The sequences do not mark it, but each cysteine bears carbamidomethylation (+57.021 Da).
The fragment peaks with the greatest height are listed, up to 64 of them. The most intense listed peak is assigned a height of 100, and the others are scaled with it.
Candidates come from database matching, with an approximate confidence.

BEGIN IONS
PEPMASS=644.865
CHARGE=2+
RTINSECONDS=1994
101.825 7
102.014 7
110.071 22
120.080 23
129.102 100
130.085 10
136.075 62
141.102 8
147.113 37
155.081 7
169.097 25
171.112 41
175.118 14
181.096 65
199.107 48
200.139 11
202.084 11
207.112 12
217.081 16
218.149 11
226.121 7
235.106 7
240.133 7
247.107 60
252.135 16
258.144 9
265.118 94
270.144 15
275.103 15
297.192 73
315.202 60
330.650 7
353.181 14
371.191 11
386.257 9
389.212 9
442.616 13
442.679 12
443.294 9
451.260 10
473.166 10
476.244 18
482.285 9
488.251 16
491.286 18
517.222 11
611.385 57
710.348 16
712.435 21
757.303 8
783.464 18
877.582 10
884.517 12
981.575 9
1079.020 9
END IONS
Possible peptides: {"(-17.03)-QPVPTATPAKPAK": "confident, 99%"}
Chemical formula: C59H97N15O17; Matched intensity: 47%; Bonds covered: 9 of 12; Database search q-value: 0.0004; Protein match: SPOR domain-containing protein (HMPREF9195_01960, A0AA87NPV5); Protein positions: 123-135; Observed mass: 1287.715 Da
Marked peaks: y1-H2O+ = 129.102, y3-H2O+ = 297.192, a2+ = 181.096, y3+ = 315.202, y6+ = 611.385, y1+ = 147.113, y7+ = 712.435, y10++ = 491.286, y8+ = 783.464, b5-H2O+ = 488.251, int(PTA-H2O) = 252.135, int(PTA) = 270.144, y9+ = 884.517, y2+ = 218.149, y2-H2O+ = 200.139, int(PTAT) = 371.191, y1-NH3+ = 130.085, y10-H2O++ = 482.285, y4+ = 443.294, y10+ = 981.575

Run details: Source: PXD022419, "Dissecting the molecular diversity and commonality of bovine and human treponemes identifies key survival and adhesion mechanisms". Recorded for this sample: material: cell pellet. The proteins underwent trypsin digestion. Instrument = Q Exactive.